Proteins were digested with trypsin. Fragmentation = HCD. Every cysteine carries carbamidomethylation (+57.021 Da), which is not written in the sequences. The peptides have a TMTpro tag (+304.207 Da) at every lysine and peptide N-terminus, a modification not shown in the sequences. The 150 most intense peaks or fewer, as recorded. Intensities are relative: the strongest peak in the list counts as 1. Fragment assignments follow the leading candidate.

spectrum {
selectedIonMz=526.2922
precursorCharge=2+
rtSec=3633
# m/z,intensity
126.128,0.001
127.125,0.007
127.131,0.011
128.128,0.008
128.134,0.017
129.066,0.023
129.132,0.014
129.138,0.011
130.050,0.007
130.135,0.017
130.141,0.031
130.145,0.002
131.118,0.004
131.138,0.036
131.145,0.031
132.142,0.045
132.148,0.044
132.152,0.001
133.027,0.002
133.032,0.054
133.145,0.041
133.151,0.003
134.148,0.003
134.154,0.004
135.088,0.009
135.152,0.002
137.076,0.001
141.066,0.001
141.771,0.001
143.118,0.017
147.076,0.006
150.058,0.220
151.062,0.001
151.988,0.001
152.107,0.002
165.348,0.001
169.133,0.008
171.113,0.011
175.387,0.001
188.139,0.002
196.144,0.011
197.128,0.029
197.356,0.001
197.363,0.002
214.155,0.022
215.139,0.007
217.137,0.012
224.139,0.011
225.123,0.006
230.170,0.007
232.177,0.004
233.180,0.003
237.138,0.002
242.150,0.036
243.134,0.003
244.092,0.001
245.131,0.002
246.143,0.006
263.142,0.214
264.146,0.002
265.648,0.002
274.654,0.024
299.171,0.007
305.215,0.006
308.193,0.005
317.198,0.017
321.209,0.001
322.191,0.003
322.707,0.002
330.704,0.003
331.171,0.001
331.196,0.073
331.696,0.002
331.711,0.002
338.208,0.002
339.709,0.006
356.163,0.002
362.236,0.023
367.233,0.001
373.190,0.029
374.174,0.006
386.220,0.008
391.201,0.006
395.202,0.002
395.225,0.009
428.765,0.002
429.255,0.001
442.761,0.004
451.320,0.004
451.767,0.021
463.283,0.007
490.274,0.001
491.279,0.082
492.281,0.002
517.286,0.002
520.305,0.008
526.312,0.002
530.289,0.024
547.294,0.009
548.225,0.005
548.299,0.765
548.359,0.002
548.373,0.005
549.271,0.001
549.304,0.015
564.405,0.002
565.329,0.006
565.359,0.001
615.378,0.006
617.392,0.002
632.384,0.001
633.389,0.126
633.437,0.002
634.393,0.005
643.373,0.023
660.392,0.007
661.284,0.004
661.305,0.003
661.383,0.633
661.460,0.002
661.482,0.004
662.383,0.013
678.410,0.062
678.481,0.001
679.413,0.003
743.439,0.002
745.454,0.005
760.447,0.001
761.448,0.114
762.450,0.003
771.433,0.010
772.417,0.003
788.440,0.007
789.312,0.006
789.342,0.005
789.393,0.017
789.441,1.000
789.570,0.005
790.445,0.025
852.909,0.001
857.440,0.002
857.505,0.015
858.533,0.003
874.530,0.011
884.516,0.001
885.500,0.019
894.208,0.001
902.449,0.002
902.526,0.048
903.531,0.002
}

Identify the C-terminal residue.
Methionine, symbol M.

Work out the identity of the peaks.
150.058: y1, 263.142: y2, 391.201: y3, 362.236: b1, 491.279: b2, 548.299: b3, 661.383: b4, 789.441: b5, 902.526: b6, 245.131: y2-H2O, 373.190: y3-H2O, 374.174: y3-NH3, 530.289: b3-H2O, 643.373: b4-H2O, 771.433: b5-H2O, 772.417: b5-NH3, 884.516: b6-H2O, 885.500: b6-NH3, 463.283: a2, 520.305: a3, 633.389: a4, 761.448: a5, 874.530: a6, 517.286: precursor-H2O++, 143.118: internal-GL-CO, 171.113: internal-GL, 214.155: internal-LQ-CO, 242.150: internal-LQ, 299.171: internal-GLQ, 305.215: cleaved tag, 126.128: tag reporter, 127.125: tag reporter, 127.131: tag reporter, 128.128: tag reporter, 128.134: tag reporter, 129.132: tag reporter, 129.138: tag reporter, 130.135: tag reporter, 130.141: tag reporter, 130.145: tag reporter, 131.138: tag reporter, 131.145: tag reporter, 132.142: tag reporter, 132.148: tag reporter, 132.152: tag reporter, 133.145: tag reporter, 133.151: tag reporter, 134.148: tag reporter, 134.154: tag reporter, 135.152: tag reporter, 151.062: y1 13C, 264.146: y2 13C, 492.281: b2 13C, 634.393: a4 13C, 662.383: b4 13C, 762.450: a5 13C, 790.445: b5 13C, 903.531: b6 13C

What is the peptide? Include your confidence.
1. GEGLQLM 99%

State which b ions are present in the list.
b1, b2, b3, b4, b5 and b6.

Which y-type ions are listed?
y1, y2 and y3.

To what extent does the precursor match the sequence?
-0.5 ppm, based on a calculated m/z of 526.2925.

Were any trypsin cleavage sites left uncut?
Zero missed sites.